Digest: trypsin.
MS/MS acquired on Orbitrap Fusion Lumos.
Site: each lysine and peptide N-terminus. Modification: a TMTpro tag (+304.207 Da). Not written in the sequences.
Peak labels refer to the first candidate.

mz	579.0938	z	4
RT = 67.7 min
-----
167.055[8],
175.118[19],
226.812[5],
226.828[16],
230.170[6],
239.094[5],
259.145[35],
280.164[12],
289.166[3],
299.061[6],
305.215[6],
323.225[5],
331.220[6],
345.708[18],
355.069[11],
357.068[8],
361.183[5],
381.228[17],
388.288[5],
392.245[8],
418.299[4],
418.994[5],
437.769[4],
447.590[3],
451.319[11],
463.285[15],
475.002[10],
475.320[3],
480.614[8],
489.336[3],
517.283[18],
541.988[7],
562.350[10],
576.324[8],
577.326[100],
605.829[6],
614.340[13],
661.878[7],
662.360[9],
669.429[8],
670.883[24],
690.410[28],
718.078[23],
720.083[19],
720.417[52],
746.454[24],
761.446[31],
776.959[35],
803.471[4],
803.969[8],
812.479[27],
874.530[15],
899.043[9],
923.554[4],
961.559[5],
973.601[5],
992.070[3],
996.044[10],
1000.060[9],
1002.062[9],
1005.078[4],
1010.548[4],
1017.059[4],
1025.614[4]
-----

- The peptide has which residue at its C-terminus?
  The residue is arginine (R).

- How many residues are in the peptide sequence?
  15 residues.

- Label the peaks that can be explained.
  175.118 (y1); 259.145 (y4^2); 305.215 (cleaved tag); 331.220 (y2); 392.245 (b1); 447.590 (y8^3); 463.285 (b2); 480.614 (y9^3); 517.283 (y4); 541.988 (y11^3); 577.326 (b3); 605.829 (y7-NH3^2); 614.340 (y7^2); 661.878 (y8-H2O^2); 670.883 (y8^2); 690.410 (b4); 720.417 (y9^2); 761.446 (b5); 776.959 (y10^2); 803.471 (y11-H2O^2); 803.969 (y11-NH3^2); 812.479 (y11^2); 874.530 (b6); 899.043 (b11^2); 961.559 (y14^2); 973.601 (b7); 992.070 (b13^2)

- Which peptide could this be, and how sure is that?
  SANIALVLYKDGERR (almost certain)

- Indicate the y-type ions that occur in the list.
  y1, y2, y4, y7, y8, y9, y10, y11 and y14.

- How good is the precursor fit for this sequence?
  Error in ppm: 0.0 (calculated m/z 579.0938).